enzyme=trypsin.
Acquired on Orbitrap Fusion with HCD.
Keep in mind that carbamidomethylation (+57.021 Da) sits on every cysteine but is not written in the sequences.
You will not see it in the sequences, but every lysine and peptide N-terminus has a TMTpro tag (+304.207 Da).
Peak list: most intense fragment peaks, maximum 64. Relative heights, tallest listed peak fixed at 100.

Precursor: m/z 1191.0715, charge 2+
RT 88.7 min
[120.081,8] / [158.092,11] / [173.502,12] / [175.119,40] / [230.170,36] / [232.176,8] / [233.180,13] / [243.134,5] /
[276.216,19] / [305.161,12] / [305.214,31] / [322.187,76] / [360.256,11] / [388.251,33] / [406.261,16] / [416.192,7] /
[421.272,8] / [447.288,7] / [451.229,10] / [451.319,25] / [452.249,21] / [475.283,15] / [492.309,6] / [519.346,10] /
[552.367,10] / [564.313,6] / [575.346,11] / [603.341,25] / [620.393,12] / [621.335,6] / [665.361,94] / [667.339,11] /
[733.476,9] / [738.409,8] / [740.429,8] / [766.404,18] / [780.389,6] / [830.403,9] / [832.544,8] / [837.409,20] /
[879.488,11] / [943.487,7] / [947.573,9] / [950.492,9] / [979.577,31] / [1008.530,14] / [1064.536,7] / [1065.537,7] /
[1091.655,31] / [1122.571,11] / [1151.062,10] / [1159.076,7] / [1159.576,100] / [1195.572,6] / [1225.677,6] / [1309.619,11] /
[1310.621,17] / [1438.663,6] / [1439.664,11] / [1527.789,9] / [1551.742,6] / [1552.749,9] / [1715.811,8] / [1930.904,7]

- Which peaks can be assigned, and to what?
  120.081 imm F | 158.092 y1-NH3 | 175.119 y1 | 305.161 y2-NH3 | 305.214 tag ion | 322.187 y2 | 416.192 MNIG internal | 451.229 y3 | 452.249 b1 | 475.283 b2-CH4SO | 564.313 y4 | 603.341 b3-CH4SO | 665.361 y5 | 667.339 b3 | 766.404 b4-CH4SO | 780.389 y6 | 830.403 b4 | 837.409 y7 | 879.488 b5-CH4SO | 943.487 b5 | 950.492 y8 | 1008.530 b6-CH4SO | 1064.536 y9 | 1065.537 y9 iso1 | 1122.571 b7-CH4SO | 1159.076 precursor-CH4SO++ | 1195.572 y10 | 1309.619 y11 | 1310.621 y11 iso1 | 1438.663 y12 | 1551.742 y13 | 1552.749 y13 iso1 | 1930.904 b14

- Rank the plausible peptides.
  1) M[Oxidation]SQYLENMNIGDTIEFR (0.99)

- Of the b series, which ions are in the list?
  b1, b3, b4, b5 and b14.

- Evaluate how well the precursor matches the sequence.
  Expected m/z 1191.0755; deviation -3.3 ppm.

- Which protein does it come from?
  NADH-cytochrome b5 reductase 3 (Cyb5r3, P20070), residues 127 to 143.

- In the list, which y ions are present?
  y1, y2, y3, y4, y5, y6, y7, y8, y9, y10, y11, y12 and y13.